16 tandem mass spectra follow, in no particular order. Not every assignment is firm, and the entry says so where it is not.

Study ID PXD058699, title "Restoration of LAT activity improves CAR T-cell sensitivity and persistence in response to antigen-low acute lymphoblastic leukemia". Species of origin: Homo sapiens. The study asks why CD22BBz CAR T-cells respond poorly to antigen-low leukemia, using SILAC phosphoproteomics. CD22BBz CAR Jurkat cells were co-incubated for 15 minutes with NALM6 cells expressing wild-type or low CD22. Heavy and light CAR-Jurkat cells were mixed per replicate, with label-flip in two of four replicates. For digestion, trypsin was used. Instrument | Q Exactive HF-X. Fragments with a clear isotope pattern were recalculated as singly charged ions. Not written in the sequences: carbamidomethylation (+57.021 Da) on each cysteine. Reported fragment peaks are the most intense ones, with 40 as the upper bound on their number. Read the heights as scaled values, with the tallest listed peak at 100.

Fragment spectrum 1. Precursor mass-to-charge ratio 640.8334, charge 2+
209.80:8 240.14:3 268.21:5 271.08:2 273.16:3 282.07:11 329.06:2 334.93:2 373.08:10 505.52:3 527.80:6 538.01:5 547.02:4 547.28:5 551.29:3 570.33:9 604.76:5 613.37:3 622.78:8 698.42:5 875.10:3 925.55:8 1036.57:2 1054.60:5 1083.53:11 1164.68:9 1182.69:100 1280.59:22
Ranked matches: unidentified

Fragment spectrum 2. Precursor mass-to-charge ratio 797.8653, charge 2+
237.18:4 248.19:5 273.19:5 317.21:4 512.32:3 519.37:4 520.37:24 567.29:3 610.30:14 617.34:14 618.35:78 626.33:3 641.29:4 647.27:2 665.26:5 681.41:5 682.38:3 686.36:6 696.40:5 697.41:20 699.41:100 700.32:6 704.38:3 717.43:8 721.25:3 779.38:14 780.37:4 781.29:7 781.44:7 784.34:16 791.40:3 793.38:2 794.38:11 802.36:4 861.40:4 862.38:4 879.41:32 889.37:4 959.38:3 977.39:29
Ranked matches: unassigned

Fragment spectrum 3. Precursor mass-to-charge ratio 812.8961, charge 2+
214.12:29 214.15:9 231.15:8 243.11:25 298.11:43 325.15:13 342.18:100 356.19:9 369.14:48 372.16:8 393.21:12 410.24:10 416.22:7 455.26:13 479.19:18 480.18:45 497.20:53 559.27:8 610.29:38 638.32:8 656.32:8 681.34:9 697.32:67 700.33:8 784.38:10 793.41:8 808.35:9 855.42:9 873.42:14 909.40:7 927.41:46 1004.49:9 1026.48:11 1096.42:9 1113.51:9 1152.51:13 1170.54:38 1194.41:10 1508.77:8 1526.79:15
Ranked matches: unidentified

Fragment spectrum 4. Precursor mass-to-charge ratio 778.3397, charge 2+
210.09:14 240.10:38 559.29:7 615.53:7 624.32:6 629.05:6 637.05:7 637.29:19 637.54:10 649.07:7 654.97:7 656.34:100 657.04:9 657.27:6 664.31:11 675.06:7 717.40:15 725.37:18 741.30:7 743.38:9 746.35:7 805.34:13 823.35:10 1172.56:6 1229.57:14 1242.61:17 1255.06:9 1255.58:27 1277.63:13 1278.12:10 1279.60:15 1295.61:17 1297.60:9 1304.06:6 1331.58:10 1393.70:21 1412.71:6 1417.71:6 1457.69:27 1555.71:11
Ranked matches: unidentified

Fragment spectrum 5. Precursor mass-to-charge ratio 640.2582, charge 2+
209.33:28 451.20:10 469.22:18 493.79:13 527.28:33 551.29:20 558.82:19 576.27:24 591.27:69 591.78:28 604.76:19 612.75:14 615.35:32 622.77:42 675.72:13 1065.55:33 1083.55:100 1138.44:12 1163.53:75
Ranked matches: no peptide assigned

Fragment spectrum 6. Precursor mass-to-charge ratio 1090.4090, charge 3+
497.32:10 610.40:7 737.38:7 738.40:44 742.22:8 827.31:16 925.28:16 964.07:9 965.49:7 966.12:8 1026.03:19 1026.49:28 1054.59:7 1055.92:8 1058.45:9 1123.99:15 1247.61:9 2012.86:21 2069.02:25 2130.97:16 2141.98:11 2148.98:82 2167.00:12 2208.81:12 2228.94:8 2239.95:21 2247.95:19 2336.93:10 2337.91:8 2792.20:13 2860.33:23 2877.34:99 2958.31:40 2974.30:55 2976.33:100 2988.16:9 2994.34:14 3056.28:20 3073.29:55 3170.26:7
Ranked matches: unknown

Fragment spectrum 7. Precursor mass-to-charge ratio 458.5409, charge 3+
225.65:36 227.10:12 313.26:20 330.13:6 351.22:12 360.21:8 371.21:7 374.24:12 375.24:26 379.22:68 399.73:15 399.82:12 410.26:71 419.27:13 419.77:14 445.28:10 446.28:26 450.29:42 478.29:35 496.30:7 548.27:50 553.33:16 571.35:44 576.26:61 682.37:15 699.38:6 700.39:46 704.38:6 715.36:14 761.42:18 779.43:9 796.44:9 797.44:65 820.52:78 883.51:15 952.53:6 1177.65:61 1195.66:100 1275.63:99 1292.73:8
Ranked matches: unidentified

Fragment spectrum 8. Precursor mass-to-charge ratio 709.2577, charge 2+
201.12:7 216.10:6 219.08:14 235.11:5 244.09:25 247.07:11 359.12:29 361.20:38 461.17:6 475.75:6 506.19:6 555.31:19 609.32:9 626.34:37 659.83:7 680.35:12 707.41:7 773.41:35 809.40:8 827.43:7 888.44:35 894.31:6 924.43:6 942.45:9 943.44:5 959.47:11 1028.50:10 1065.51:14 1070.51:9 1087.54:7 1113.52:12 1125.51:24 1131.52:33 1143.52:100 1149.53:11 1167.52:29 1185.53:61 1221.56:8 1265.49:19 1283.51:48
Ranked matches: unassigned

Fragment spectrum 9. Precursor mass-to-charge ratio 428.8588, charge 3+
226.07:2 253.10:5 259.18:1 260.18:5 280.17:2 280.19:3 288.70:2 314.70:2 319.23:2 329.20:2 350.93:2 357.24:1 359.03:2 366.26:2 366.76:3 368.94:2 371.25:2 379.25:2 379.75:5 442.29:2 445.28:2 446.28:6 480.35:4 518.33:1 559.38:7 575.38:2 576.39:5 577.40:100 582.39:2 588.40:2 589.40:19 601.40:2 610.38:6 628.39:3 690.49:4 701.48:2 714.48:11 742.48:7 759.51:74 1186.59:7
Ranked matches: no reliable match

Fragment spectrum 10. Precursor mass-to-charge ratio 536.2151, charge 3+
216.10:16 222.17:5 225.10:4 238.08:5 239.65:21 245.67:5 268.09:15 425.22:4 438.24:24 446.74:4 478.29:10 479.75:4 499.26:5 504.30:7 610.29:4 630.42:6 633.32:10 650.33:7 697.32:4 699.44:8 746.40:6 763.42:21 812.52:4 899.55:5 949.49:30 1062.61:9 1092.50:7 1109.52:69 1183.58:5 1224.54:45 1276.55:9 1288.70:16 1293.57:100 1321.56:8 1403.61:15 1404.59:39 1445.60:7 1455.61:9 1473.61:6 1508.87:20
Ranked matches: none found

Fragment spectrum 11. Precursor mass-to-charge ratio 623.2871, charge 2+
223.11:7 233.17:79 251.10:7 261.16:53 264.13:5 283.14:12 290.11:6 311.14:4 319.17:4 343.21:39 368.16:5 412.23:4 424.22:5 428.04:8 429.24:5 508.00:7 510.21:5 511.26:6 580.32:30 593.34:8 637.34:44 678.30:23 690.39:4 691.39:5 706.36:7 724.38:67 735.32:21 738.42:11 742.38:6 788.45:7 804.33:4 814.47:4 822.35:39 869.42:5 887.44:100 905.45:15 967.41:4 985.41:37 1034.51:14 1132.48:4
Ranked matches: unidentified

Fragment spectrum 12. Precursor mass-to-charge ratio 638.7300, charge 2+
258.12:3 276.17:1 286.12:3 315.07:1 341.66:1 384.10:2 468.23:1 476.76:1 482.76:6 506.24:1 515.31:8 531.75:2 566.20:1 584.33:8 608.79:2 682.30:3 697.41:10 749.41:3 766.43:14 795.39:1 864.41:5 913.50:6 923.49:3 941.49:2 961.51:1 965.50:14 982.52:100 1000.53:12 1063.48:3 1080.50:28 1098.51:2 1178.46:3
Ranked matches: unidentified

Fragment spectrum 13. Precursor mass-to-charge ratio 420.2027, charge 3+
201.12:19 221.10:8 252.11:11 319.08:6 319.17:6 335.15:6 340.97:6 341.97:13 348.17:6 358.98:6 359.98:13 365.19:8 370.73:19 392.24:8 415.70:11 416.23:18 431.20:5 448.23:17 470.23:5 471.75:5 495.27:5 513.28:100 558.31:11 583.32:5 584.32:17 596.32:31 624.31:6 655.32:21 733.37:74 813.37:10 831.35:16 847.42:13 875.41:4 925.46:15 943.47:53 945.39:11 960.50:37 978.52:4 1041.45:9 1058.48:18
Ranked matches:
- SLLNHT(+79.97)PPSGR (prob. 0.90)
Bond coverage: 5 of 10
Marked peaks: 513.28 y5; 733.37 y7-H3PO4; 960.50 y9-H3PO4; 596.32 y6-H3PO4; 201.12 b2; 1058.48 y9; 831.35 y7; 847.42 y8-H3PO4; 945.39 y8; 252.11 NH internal; 1041.45 y9-NH3; 365.19 LNH internal; 319.08 HT(+79.97) internal; 319.17 y3; 495.27 y5-H2O

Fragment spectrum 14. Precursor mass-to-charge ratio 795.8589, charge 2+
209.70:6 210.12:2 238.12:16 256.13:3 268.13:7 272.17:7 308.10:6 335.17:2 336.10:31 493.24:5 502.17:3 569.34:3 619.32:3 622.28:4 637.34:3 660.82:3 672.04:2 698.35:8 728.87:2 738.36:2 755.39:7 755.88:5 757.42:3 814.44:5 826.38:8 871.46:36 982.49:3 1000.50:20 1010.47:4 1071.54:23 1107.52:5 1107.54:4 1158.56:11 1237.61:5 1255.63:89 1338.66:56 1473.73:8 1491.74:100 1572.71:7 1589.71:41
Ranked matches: unidentified

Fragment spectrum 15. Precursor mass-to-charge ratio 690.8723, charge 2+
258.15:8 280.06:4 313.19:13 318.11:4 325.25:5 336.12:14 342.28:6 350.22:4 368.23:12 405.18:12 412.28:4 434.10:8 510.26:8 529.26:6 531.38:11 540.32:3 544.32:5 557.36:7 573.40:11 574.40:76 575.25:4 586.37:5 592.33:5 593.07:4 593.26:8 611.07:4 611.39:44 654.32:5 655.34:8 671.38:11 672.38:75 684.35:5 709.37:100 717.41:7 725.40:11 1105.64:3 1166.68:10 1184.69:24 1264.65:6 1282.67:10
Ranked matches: unknown

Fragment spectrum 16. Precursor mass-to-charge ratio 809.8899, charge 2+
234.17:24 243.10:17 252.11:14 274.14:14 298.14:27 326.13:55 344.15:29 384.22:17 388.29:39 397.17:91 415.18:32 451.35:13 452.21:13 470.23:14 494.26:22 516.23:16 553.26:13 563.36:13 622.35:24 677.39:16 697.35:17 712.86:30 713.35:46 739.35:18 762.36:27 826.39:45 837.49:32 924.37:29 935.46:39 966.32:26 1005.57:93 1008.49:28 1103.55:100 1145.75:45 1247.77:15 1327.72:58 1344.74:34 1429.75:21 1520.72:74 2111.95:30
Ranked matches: no confident match